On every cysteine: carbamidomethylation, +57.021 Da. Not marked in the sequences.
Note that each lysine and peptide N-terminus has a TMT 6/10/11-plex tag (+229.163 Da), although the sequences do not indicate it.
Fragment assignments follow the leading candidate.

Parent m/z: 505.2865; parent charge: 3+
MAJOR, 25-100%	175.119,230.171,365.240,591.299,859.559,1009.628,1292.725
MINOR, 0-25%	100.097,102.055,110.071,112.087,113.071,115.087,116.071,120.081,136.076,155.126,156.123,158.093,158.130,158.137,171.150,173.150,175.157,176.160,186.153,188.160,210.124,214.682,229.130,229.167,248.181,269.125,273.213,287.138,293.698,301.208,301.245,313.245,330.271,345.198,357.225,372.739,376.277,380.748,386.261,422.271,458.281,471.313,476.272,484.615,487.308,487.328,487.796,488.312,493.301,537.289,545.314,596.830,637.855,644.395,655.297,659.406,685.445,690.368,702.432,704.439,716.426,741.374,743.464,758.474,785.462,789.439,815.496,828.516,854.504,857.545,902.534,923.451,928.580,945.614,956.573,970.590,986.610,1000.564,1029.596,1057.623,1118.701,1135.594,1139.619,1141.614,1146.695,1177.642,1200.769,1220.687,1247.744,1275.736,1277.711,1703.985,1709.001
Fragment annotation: {"175.119": "y1", "380.748": "y4 2+", "859.559": "y5", "487.796": "y6 2+", "655.297": "b3", "158.093": "y1-NH3", "287.138": "y2-NH3", "644.395": "y3-NH3", "743.464": "y4-NH3", "956.573": "y6-H2O", "1057.623": "y7-CH4SO", "476.272": "b2-CH4SO", "591.299": "b3-CH4SO", "690.368": "b4-CH4SO", "789.439": "b5-CH4SO", "1146.695": "b6-CH4SO", "1275.736": "b7-CH4SO", "365.240": "a1", "685.445": "internal-VVKE", "102.055": "imm E", "112.087": "imm R-NH3", "136.076": "imm Y", "230.171": "tag ion"}
Likeliest peptide: YM[+15.9949]DVVKER, high
PTMs: oxidation on M2 | Chemical formula: C61[13C]8H114N14[15N]2O19S | Theoretical neutral mass: 1512.8376 Da | Cleavages seen: 4 of 7 | Source protein: ATP-dependent RNA helicase DDX24 (DDX24, Q9GZR7) | Order not fixed by the main ion series: Y1-M2, V5-E7

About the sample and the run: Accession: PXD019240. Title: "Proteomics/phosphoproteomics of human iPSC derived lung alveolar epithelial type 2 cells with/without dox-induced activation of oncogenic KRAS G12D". Species sampled: Homo sapiens. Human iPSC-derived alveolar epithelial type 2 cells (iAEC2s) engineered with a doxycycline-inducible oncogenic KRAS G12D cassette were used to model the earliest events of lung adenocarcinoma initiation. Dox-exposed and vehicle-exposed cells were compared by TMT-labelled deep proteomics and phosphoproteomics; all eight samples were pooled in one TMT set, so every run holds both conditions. Sample conditions: strain: iPSC line with NKX2-1 GFP and SFTPC tdTomato reporters; material: iPSC-derived alveolar epithelial type 2 cells; genotype: doxycycline-inducible KRAS G12D in AAVS1; extract: whole proteome; tmt mix: doxycycline vs vehicle. Protease: trypsin. Mass spectrometer used: Q Exactive HF-X. Processing: isotope clusters collapsed and converted to charge 1; other peaks left as measured.